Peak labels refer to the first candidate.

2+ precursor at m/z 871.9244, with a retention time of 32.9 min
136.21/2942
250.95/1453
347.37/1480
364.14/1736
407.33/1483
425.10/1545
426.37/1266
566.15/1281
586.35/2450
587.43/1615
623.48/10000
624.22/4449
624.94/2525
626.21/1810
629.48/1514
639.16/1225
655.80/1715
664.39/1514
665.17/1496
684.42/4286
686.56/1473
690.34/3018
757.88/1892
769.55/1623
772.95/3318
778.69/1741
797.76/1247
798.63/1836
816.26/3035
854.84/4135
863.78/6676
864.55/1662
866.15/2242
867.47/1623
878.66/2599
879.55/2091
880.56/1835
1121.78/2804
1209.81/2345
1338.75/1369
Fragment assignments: y5 at 664.39, y7 +TL at 878.66, y12^2 at 690.34, b3 +ISY at 364.14, b6 +ATS at 623.48, a4 at 407.33, immonium Y at 136.21
Suggested sequence: ISYATSNKTLEEAC(cam)R (prob. 85%)
Modifications: carbamidomethylation on C14; Calculated monoisotopic mass: 1741.8305 Da; Precursor error: +2.1 ppm; Measured neutral mass: 1741.834 Da; Residues the ladder does not order: I1-Y3, A4-S6, N7-K8, T9-L10, E11-R15

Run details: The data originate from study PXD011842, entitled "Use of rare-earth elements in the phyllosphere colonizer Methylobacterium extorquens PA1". Sampled organism(s): Methylorubrum extorquens PA1. Conditions of this sample: strain: PA1; material: bacterial cells. Digestion of the proteins employed trypsin. Tandem mass spectra were obtained on Orbitrap Fusion by means of HCD fragmentation. Fragment m/z values are accurate only to about 0.5.